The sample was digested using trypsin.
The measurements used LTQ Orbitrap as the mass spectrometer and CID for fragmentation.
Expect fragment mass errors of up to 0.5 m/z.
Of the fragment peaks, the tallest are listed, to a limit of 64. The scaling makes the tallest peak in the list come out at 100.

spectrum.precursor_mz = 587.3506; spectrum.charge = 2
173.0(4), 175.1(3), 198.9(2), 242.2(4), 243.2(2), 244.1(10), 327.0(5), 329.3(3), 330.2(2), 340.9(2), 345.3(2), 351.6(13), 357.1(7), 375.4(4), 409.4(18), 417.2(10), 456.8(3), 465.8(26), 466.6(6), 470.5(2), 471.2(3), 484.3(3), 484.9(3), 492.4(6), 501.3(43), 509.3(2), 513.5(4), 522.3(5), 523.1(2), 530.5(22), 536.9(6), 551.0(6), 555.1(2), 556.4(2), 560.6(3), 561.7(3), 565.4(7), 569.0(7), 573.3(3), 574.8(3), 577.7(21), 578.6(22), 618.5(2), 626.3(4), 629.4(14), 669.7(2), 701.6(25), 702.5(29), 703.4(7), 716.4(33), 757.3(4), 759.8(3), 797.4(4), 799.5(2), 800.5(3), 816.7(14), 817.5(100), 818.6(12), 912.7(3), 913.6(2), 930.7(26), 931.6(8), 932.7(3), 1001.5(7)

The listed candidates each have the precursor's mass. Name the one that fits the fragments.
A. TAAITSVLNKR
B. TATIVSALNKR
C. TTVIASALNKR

Select A (TAAITSVLNKR).

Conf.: 99%
Marked peaks: 175.1 y(1) | 417.2 y(3) | 530.5 y(4) | 629.4 y(5) | 716.4 y(6) | 817.5 y(7) | 409.4 y(7)^2 | 930.7 y(8) | 465.8 y(8)^2 | 1001.5 y(9) | 501.3 y(9)^2 | 173.0 b(2) | 244.1 b(3) | 357.1 b(4) | 799.5 y(7)-H2O | 800.5 y(7)-NH3 | 912.7 y(8)-H2O | 626.3 b(7)-H2O | 329.3 a(4) | 578.6 parent-H2O^2 | 818.6 y(7)+i | 931.6 y(8)+i